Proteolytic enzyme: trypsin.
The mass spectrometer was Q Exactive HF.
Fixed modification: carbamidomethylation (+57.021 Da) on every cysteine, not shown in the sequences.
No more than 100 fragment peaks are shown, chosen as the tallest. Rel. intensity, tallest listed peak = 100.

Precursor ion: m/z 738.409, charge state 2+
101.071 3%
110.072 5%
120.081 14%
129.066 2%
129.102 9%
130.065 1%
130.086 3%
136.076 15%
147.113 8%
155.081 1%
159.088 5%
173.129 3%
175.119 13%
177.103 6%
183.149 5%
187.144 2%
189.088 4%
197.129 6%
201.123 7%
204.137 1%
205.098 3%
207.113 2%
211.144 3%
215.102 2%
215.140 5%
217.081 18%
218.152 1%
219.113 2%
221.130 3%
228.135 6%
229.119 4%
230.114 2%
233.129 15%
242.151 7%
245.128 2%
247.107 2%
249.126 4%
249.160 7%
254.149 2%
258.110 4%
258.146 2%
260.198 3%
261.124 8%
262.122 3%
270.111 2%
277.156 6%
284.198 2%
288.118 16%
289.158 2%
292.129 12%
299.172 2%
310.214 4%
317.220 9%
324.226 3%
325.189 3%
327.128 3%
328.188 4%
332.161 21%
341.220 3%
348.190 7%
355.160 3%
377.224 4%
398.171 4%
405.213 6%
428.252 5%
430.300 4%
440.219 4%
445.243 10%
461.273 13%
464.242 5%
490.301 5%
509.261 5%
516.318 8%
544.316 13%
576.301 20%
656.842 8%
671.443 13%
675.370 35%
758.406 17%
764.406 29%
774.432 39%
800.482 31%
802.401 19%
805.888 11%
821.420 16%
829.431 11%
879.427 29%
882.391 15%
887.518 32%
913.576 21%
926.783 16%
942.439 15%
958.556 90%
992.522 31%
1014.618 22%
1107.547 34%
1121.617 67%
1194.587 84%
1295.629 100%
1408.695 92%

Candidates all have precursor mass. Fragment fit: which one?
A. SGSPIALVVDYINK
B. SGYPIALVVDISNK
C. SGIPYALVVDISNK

C

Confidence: 99%
Ion assignments:
147.113 → y1
348.190 → y3
461.273 → y4
576.301 → y5
675.370 → y6
774.432 → y7
887.518 → y8
958.556 → y9
1121.617 → y10
258.146 → b3
129.102 → y1-H2O
130.086 → y1-NH3
284.198 → internal ALV
328.188 → internal VDI
332.161 → internal PYA
445.243 → internal IPYA
544.316 → internal PYALV
136.076 → Y immonium